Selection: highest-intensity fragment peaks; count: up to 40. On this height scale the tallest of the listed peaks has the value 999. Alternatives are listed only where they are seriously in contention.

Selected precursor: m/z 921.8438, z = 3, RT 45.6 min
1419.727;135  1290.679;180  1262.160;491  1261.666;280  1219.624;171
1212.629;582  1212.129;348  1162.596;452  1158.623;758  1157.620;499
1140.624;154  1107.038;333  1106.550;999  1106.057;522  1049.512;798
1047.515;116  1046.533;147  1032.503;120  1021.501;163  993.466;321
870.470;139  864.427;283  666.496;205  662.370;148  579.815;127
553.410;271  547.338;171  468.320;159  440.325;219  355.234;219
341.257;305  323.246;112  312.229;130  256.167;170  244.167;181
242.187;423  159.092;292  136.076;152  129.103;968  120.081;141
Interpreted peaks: 120.081 imm F, 129.103 y_1-H2O, 136.076 imm Y, 242.187 b_2, 244.167 y_2, 312.229 int VVL, 323.246 b_3-H2O, 341.257 b_3, 440.325 b_4, 547.338 y_4, 553.410 b_5, 662.370 y_5, 666.496 b_6, 864.427 y_7, 993.466 y_8, 1049.512 y_18 2+, 1106.057 y_19 2+, 1106.550 y_9, 1162.596 y_20 2+, 1212.129 y_21 2+, 1212.629 y_21 2+ 13C, 1219.624 y_10, 1261.666 y_22 2+, 1262.160 y_22 2+ 13C, 1290.679 y_11, 1419.727 y_12
Top hit: LKVVLIGTEDLYEALLESDDRFPK [0.90]
PTMs: none
Molecular formula: C126H203N29O40
Calculated monoisotopic mass: 2762.4742 Da
Error: +12.8 ppm
Share of listed intensity explained: 73%
Bond coverage: 14 of 23
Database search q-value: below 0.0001
Protein: endopeptidase La (DVU_1893, Q72AU7)
Position in protein: 425-448
Neutral mass: 2762.510 Da

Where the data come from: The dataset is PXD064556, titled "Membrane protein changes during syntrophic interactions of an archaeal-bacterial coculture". The study covers Nitratidesulfovibrio vulgaris str. Hildenborough and Methanococcus maripaludis S2. enzyme=trypsin. Acquired on Orbitrap Exploris 480 with HCD.